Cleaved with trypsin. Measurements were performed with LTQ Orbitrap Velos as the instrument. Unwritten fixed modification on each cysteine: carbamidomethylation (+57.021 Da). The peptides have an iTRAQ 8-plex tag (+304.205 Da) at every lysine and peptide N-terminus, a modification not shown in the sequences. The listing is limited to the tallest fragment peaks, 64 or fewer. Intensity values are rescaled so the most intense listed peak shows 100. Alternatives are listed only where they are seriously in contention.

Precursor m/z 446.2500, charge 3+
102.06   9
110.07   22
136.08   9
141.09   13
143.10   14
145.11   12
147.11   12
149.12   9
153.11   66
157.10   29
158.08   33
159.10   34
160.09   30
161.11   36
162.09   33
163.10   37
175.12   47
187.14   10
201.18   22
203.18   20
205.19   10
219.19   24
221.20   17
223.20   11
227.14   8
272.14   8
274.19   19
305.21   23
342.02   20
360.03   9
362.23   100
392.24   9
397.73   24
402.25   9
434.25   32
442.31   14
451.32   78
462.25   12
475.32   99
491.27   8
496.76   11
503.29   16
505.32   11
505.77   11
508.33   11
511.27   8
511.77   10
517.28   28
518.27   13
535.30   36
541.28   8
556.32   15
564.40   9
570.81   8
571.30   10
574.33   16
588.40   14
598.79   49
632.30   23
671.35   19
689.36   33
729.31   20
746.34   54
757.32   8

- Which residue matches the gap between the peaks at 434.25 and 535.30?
  The step is 101.05; threonine (T) has residue mass 101.05 and matches it.

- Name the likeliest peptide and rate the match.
  ETIDATLNR
Posterior probability: 0.99

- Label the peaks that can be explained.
  * 175.12 = y1 +R
* 402.25 = y3 +LN
* 503.29 = y4 +T
* 574.33 = y5 +A
* 689.36 = y6 +D
* 434.25 = b1 +E
* 535.30 = b2 +T
* 272.14 = y2-17
* 556.32 = y5-18
* 671.35 = y6-18
* 102.06 = imm. E
* 305.21 = tag ion